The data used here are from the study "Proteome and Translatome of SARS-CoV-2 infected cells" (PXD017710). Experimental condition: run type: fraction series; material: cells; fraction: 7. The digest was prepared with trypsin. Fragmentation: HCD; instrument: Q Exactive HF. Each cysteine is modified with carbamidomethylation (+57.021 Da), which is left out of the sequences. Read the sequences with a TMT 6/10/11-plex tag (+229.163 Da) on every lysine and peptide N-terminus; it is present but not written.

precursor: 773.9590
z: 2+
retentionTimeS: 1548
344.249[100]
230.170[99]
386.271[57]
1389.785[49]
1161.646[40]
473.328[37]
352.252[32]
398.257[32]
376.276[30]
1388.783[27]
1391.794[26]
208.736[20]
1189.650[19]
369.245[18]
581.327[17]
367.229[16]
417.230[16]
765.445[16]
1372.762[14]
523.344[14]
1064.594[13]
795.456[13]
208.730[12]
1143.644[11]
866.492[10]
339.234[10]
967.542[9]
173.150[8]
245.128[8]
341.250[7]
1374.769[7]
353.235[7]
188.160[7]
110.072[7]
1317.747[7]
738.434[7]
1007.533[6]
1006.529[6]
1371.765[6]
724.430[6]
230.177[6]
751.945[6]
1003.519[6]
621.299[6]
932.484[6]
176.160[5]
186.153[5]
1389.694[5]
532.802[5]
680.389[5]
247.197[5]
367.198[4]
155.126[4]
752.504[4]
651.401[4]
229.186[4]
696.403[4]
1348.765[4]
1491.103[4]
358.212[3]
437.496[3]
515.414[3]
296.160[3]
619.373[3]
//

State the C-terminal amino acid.
Lysine, K.

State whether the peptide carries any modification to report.
Nope.

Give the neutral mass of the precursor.
It comes to 1545.903 Da, via (m/z − 1.00728) × 2.

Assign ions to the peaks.
376.276 [y1 +K], 523.344 [y2 +F], 651.401 [y3 +Q], 738.434 [y4 +S], 795.456 [y5 +G], 866.492 [y6 +A], 967.542 [y7 +T], 1064.594 [y8 +P], 532.802 [y8++], 1161.646 [y9 +P], 581.327 [y9++], 386.271 [b1 +R], 1143.644 [y9-H2O], 765.445 [p-NH3++], 296.160 [int(PPT)], 367.198 [int(PPTA)], 230.170 [whole tag]

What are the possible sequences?
RPPTAGSQFK
Confidence: confident
Not ruled out: none in contention

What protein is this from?
Unconventional myosin-Ib (MYO1B, O43795), residues 566 to 575.

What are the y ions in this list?
y1, y2, y3, y4, y5, y6, y7, y8 and y9.

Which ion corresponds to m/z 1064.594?
m/z: 1064.594 | Ion: y8 | Description: the last 8 residues (PTAGSQFK), charge 1+